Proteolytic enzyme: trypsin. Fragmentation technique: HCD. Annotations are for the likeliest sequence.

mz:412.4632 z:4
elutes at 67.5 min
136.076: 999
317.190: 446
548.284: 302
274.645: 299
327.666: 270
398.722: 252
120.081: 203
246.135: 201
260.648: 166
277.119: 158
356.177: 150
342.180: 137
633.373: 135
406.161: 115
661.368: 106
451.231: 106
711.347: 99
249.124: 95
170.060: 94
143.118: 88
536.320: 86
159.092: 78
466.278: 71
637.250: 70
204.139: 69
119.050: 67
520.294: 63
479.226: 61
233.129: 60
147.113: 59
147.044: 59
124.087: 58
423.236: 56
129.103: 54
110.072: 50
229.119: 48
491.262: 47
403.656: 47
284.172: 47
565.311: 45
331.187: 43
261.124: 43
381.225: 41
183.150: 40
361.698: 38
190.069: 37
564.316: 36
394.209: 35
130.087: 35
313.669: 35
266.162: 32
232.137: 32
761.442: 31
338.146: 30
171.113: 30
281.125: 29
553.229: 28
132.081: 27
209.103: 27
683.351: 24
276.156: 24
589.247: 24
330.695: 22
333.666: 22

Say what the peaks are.
147.11 y1
284.17 y2
520.29 y4
761.44 y6
381.23 y6++
466.28 y8++
277.12 b2
406.16 b3
553.23 b4
129.10 y1-H2O
130.09 y1-NH3
266.16 y2-H2O
249.12 a2
110.07 imm(H)
120.08 imm(F)
136.08 imm(Y)

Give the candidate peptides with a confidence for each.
{"FEEFYGLLQHVHK": "99%"}

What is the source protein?
Partitioning defective 6 homolog beta (PARD6B, Q9BYG5), residues 40 to 52.

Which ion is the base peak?
At m/z 136.076: imm(Y), corresponding to the immonium ion of tyrosine.